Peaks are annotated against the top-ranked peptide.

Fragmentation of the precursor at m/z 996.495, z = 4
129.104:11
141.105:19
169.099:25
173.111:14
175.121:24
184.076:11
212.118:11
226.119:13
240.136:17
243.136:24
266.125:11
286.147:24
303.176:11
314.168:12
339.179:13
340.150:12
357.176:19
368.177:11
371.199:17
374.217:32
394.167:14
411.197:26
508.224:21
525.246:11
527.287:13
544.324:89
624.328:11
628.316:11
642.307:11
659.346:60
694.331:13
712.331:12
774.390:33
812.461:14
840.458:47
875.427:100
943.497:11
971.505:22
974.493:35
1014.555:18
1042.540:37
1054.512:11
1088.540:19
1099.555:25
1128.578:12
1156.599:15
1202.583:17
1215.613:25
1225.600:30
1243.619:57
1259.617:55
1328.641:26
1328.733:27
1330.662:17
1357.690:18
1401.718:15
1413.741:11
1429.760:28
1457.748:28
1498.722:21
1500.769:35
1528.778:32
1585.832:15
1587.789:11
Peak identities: 175.12 is y1; 303.18 is y2; 374.22 is y3; 544.32 is y5; 659.35 is y6; 774.39 is y7; 875.43 is y8; 974.49 is y9; 1088.54 is y10; 1202.58 is y11; 1259.62 is y12; 1330.66 is y13; 1498.72 is y15; 243.14 is b2; 371.20 is b3; 840.46 is b7; 971.51 is b8; 1042.54 is b9; 1099.56 is b10; 1156.60 is b11; 1243.62 is b12; 1457.75 is b14; 1528.78 is b15; 1585.83 is b16; 286.15 is y2-NH3; 527.29 is y5-NH3; 1225.60 is b12-H2O; 1429.76 is a14; 141.11 is int(AP-CO); 169.10 is int(AP); 240.14 is int(APA); 357.18 is int(DAVA); 525.25 is int(PAAGNN)
Ranked matches:
  LEQIRAEMAGGSLTAGNKQESIEAPAAGNNVTDDAVAQR - almost certain, 99%
Precursor neutral mass: 3981.951 Da
Order not fixed by the main ion series: L1-E2, I4-E7, L13-T14, N17-A24, P25-A26, A35-V36

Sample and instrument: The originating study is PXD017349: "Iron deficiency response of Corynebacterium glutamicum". Origin (species): Corynebacterium glutamicum ATCC 13032. Sample details: strain: ATCC 13032; genotype: wild type; material: cells; medium: glucose minimal medium; time: late exponential phase; treatment: regular iron; dose: 36 µM iron. The enzyme used for digestion was trypsin. The instrument in this experiment was TripleTOF 6600.